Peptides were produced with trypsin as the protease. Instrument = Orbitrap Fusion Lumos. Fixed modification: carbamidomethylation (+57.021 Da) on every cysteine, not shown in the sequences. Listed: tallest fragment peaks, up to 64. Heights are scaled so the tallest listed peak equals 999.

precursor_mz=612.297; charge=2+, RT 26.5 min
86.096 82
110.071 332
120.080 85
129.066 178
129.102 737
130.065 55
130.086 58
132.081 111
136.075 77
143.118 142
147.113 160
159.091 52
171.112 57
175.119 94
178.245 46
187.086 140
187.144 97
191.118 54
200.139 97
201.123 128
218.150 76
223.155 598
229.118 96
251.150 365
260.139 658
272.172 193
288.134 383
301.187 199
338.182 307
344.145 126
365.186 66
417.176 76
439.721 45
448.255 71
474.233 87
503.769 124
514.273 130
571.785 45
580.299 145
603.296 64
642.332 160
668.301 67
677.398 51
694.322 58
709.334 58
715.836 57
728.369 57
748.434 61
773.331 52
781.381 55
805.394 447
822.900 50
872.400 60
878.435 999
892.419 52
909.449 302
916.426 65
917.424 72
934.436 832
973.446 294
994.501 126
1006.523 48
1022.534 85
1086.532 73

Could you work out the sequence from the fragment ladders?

Neutral precursor mass: 1222.579 Da, from m/z 612.297 at charge 2+.

y ions read from the C-terminal end; the starting point is water plus a proton (19.018):
y1 147.113: +128.095 = K
y2 218.150: +71.037 = A
y3 365.186: +147.036 = M(+15.99)
y? 773.331: +408.145 = an open gap
y? 872.400: +99.069 = V
y? 973.446: +101.046 = T
y? 1086.532: +113.086 = L/I
MH+ - last y ion: 137.05 = H

In the b series, reading runs from the N-terminus and begins at a proton (1.007):
b2 251.150: +250.143 = a gap (could be H + L/I, in either order)
b? 728.369: +477.219 = an open gap

b 728.369 plus y 773.331 differs from the neutral mass plus two protons by 277.11 = a gap (could be N + Y, in either order)
b 728.369 plus y 365.186 differs from the neutral mass plus two protons by 131.04 = M

These singly charged ions give only part of the sequence: HLTV(277.11 Da)MM(ox)AK. Leu and Ile weigh the same, so both are written L.

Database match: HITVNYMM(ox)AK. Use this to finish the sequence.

277.11 Da is NY, whose residues add up to 277.106.
The peptide's calculated mass is 1222.584 Da.

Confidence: 90%
Alternative assignments: HITVNYM(ox)MAK - 10%
What each peak is under the best match:
- 86.096: immonium L/I
- 110.071: immonium H
- 129.102: y1-H2O
- 130.086: y1-NH3
- 136.075: immonium Y
- 147.113: y1
- 200.139: y2-H2O
- 201.123: y2-NH3
- 218.150: y2
- 223.155: a2
- 251.150: b2
- 301.187: y3-CH4SO
- 365.186: y3
- 580.299: precursor-CH4SO 2+
- 603.296: precursor-H2O 2+
- 709.334: y6-CH4SO
- 728.369: b6
- 773.331: y6
- 872.400: y7
- 909.449: y8-CH4SO
- 973.446: y8
- 1022.534: y9-CH4SO
- 1086.532: y9
Probably co-isolated: TWEYQNQPR [z=2] - y1 175.119, y2 272.172, b2 288.134, b3 417.176, y4 514.273, y5 642.332, y6 805.394, y7 934.436